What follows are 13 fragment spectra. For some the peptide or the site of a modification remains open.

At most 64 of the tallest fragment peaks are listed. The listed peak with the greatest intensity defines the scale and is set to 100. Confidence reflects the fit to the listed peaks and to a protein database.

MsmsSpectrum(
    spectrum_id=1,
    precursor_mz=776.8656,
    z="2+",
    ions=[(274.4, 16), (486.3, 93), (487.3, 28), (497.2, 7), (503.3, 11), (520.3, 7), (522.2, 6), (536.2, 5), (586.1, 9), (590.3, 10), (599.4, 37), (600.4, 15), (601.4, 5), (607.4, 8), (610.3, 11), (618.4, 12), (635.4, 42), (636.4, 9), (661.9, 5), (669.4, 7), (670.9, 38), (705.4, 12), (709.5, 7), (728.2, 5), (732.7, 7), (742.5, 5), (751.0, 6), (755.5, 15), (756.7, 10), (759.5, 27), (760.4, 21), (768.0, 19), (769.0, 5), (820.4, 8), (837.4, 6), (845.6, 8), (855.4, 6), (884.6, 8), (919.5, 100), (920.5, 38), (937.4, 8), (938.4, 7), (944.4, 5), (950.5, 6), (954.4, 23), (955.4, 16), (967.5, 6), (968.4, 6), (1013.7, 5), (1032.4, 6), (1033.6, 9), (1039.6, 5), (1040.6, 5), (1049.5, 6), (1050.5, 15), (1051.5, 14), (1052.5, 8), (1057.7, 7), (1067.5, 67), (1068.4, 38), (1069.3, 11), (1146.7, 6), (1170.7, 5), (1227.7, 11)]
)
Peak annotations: y2+ +VR 274.4, y4+ +PD 486.3, y5+ +I 599.4, y7+ +GV 755.5, y8+ +E 884.6, y9+ +E 1013.7, b5+ 669.4, b7+ +EG 855.4, b8+ +V 954.4, b9+ +I 1067.5, b4-H2O+ 522.2, b7-H2O+ 837.4, b8-NH3+ 937.4, b9-H2O+ 1049.5, b9-NH3+ 1050.5, a9+ 1039.6, precursor-H2O++ 768.0, y4+ M+1 487.3, y5+ M+1 600.4, y7+ M+1 756.7, b8+ M+1 955.4, b9+ M+1 1068.4
Best candidate: DFYNEEGVIPDVR
Confidence: 95%
Other possibilities: none

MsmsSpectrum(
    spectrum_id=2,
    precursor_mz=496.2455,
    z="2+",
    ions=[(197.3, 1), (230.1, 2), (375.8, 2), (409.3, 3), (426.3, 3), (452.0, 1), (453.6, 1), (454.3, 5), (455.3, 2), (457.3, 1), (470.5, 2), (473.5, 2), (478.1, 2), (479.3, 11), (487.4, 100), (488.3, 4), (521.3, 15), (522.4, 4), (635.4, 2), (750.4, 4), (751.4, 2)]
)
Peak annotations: -
Best candidate: unknown

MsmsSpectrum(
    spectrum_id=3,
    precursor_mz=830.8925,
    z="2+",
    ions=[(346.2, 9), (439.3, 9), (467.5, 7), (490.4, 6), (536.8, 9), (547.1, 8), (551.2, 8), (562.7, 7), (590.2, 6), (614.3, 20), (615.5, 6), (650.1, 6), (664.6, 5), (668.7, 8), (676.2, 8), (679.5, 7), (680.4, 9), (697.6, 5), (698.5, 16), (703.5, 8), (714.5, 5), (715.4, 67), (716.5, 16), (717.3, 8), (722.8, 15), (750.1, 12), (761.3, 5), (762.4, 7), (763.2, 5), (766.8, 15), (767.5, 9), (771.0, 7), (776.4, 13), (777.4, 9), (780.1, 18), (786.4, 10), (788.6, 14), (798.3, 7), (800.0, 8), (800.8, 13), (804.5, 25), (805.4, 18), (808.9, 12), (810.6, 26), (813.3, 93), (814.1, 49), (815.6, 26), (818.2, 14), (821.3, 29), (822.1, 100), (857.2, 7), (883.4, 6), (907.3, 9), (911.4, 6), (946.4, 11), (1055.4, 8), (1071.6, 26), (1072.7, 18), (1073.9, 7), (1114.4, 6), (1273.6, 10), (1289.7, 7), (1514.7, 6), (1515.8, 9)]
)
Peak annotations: y4+ 490.4, y5+ +G 547.1, y7+ +PA 715.4, y10+ +NEL 1071.6, y12+ +SD 1273.6, y14++ +GN 722.8, y15++ +S 766.8, b6+ 590.2, b9+ +NEL 946.4, b11+ +PA 1114.4, y7-NH3+ 698.5, y8-H2O+ 810.6, a7+ 676.2, precursor-H2O++ 822.1, y7+ M+1 716.5, y10+ M+1 1072.7
Best candidate: ESGNSDNELPAGTNKK
Confidence: 95%
Other possibilities: none

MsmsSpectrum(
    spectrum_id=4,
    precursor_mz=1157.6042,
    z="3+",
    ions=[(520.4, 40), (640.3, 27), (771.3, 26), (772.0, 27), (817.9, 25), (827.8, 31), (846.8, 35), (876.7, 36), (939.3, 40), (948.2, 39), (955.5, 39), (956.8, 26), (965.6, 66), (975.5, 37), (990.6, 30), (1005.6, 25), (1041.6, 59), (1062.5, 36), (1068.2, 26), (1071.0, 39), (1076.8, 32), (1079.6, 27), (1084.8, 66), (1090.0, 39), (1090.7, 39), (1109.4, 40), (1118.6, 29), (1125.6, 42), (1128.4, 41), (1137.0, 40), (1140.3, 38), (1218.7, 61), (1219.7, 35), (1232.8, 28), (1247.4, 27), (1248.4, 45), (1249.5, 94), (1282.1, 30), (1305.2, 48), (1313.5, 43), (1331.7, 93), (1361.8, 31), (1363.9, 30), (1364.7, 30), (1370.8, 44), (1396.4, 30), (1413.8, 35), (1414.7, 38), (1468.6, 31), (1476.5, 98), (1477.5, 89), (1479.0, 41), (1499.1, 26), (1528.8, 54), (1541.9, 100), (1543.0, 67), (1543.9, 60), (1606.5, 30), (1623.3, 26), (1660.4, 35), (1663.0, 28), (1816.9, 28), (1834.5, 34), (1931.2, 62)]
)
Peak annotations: y4+ 520.4, y8+ 990.6, y10+ +EV 1218.7, y11+ +I 1331.7, y13+ +PI 1541.9, y13++ 771.3, y25++ 1413.8, b9+ 975.5, b13+ 1414.7, b14+ +N 1528.8, b17+ +SSN 1816.9, b18++ +L 965.6, b20++ +PI 1071.0, b27++ 1476.5, b29++ +PY 1606.5, b30++ +L 1663.0, y10+ M+1 1219.7, y13+ M+1 1543.0
Best candidate: LTTSIETTKPENVNSSNLPIIEVNNNQPYLK
Confidence: 90%
Other possibilities: none

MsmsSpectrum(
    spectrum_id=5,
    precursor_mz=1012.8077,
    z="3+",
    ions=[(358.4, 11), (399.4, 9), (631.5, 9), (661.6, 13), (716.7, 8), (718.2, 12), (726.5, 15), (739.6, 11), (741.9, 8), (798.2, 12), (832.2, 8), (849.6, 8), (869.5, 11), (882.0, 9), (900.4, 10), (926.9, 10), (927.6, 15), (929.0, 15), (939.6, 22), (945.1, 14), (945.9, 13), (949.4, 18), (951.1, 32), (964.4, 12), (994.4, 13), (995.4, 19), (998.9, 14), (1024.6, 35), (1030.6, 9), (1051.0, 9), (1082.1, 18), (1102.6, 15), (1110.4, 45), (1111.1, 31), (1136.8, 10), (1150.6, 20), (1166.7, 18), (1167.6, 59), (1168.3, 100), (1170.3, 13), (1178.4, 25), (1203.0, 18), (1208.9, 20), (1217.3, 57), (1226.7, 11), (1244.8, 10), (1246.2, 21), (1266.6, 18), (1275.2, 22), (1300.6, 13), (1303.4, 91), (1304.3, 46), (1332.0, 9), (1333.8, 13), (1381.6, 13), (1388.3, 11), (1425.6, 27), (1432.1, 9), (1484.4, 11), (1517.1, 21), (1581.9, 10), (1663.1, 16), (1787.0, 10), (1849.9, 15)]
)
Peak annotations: -
Best candidate: no peptide assigned

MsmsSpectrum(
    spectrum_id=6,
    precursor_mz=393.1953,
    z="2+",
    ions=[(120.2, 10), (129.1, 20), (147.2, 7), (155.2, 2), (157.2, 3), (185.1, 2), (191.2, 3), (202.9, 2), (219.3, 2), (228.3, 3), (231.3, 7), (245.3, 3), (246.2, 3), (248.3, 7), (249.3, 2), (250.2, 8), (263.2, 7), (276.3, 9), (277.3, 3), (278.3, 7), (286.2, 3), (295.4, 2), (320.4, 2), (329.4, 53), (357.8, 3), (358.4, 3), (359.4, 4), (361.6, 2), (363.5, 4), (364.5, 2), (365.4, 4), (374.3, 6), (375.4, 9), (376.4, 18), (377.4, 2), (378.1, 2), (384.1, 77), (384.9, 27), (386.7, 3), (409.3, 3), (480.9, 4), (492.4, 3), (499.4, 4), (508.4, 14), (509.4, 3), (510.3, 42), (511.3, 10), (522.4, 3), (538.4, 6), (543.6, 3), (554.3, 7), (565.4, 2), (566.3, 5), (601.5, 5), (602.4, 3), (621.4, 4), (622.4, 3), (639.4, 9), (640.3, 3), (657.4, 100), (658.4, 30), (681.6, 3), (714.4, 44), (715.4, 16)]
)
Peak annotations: y1+ +K 147.2, y4+ +DFT 510.3, y5+ +F 657.4, y5++ 329.4, y6+ +G 714.4, b2+ +AG 129.1, b3+ +F 276.3, b5+ +DF 538.4, b6+ +T 639.4, y2-NH3+ 231.3, y4-H2O+ 492.4, b6-H2O+ 621.4, precursor-H2O++ 384.1, immonium F 120.2, y4+ M+1 511.3, y5+ M+1 658.4, y6+ M+1 715.4
Best candidate: AGFDFTK
Confidence: 75%
Other possibilities: none

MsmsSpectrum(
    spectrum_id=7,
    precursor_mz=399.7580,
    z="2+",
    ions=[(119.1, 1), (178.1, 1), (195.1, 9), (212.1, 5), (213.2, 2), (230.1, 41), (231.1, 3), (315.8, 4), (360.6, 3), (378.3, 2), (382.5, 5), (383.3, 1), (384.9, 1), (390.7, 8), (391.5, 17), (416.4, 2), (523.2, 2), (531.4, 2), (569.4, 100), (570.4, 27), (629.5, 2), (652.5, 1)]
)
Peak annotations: y5+ 569.4, b2+ +TQ 230.1, b2-H2O+ 212.1, precursor-H2O++ 390.7, y5+ M+1 570.4
Best candidate: TQPVIIK
Confidence: 25%
Other possibilities: none

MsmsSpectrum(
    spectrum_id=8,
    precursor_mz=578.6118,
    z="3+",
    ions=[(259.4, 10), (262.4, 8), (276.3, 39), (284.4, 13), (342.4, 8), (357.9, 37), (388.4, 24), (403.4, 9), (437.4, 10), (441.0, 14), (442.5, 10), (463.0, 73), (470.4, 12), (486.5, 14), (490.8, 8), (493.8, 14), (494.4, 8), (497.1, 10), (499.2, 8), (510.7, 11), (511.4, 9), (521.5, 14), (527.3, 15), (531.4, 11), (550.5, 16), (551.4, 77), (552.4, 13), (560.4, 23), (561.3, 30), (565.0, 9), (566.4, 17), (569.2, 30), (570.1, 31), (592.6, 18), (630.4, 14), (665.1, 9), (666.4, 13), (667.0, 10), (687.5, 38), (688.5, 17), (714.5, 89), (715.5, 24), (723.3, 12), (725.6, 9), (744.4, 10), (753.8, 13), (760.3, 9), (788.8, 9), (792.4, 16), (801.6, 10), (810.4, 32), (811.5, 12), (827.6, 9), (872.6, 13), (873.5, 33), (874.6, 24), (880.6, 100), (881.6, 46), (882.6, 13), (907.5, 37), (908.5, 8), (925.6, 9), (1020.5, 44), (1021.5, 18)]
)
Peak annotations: -
Best candidate: no peptide assigned

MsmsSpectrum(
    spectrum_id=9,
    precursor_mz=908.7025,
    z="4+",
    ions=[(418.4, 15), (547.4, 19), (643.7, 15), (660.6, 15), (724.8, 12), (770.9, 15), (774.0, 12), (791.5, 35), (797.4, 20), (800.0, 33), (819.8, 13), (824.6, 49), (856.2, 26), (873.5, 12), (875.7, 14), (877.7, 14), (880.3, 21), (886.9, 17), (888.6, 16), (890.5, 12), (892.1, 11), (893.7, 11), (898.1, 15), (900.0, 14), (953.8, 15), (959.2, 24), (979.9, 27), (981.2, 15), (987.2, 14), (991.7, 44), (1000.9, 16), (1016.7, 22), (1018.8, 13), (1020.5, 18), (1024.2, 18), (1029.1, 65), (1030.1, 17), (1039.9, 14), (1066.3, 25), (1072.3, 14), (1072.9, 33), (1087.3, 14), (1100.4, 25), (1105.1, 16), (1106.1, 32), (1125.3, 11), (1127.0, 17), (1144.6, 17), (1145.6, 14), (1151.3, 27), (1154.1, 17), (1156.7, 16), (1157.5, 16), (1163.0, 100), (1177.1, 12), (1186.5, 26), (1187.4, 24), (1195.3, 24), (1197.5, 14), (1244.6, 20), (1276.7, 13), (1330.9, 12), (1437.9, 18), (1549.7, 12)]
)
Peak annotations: -
Best candidate: no peptide assigned

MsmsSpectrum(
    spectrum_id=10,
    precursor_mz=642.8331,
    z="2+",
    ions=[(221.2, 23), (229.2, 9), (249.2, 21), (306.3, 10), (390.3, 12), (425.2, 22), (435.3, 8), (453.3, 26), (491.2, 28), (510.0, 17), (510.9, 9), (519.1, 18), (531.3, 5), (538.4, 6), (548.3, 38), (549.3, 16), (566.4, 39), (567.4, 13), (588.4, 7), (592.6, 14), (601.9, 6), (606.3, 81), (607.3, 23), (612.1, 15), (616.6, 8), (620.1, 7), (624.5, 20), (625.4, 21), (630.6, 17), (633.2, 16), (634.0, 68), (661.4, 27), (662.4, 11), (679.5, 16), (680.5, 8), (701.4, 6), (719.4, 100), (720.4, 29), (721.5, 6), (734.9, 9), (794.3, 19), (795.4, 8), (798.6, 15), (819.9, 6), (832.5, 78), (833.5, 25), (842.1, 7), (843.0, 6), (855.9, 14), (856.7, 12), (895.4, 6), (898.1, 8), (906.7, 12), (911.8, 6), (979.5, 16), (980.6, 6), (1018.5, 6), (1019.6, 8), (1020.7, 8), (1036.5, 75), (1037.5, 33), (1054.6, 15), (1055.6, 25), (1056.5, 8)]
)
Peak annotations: y4+ 566.4, y5+ +I 679.5, y6+ +D 794.3, y8+ +NF 1055.6, y9++ +K 592.6, b4+ 491.2, b5+ +D 606.3, b6+ +I 719.4, y4-H2O+ 548.3, y5-H2O+ 661.4, b5-H2O+ 588.4, b6-H2O+ 701.4, precursor-H2O++ 634.0, y4-H2O+ M+1 549.3, y4+ M+1 567.4, b5+ M+1 607.3, y5-H2O+ M+1 662.4, y5+ M+1 680.5, b6+ M+1 720.4, y6+ M+1 795.4, y8+ M+1 1056.5
Best candidate: TKNFDIYLDR
Confidence: 80%
Other possibilities: none

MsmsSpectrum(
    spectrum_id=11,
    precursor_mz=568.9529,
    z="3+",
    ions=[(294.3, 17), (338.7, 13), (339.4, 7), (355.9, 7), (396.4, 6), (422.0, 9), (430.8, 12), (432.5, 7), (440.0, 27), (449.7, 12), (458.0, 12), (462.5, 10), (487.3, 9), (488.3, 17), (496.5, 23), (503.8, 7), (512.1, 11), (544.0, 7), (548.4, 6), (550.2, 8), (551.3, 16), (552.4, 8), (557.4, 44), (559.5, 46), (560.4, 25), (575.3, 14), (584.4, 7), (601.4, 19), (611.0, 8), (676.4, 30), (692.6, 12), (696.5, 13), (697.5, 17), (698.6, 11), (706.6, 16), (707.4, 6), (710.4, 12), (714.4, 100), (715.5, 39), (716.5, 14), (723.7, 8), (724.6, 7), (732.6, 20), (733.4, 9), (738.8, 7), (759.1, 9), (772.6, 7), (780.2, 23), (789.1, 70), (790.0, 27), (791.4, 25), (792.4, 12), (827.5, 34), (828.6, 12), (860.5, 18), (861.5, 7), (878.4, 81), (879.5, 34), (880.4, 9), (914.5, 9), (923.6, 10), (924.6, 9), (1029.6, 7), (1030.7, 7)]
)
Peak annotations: -
Best candidate: no confident match

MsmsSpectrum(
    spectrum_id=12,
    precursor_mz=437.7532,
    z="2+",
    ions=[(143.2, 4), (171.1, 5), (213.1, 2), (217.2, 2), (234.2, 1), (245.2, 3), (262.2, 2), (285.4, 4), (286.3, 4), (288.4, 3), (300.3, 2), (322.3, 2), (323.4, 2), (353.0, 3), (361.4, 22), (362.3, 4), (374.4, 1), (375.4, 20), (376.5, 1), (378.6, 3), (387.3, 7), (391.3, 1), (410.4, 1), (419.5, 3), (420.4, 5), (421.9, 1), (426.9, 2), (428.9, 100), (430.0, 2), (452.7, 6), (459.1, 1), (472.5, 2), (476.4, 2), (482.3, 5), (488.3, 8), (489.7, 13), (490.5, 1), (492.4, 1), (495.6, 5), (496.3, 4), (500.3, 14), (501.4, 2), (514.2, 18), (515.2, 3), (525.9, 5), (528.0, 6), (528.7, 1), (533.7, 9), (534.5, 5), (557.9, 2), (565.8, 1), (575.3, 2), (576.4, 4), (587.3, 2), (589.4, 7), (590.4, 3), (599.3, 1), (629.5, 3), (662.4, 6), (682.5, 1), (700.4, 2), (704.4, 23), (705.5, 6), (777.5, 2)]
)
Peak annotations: y2+ +LR 288.4, y3+ +S 375.4, y4+ +L 488.3, y5+ +T 589.4, y6+ +D 704.4, b2+ +GL 171.1, b4+ +DT 387.3, b5+ +L 500.3, b5-H2O+ 482.3, a2+ 143.2, precursor-H2O++ 428.9, y3+ M+1 376.5, b5+ M+1 501.4, y5+ M+1 590.4, y6+ M+1 705.5
Best candidate: GLDTLSLR
Confidence: 85%
Other possibilities: none

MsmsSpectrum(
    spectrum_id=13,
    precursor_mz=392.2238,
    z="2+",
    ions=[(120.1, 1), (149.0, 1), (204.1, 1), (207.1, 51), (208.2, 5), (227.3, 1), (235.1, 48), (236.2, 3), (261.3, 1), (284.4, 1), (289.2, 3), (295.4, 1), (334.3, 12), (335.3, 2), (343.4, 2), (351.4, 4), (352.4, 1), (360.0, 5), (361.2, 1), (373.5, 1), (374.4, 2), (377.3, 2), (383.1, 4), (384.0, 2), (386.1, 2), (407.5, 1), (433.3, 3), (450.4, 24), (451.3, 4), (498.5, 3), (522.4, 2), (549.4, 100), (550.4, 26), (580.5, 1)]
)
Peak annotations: y3+ +FGK 351.4, y4+ +V 450.4, y5+ +V 549.4, b2+ +AY 235.1, b3+ +V 334.3, a2+ 207.1, y3+ M+1 352.4, y4+ M+1 451.3, y5+ M+1 550.4
Best candidate: AYVVFGK
Confidence: 40%
Other possibilities: SFVVFGK, 25%
The evidence is split between these peptides.

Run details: The study covers Bathymodiolus thermophilus and Bathymodiolus azoricus. The sample: material: gill tissue. The digest was prepared with trypsin. Fragment m/z values are accurate only to about 0.5.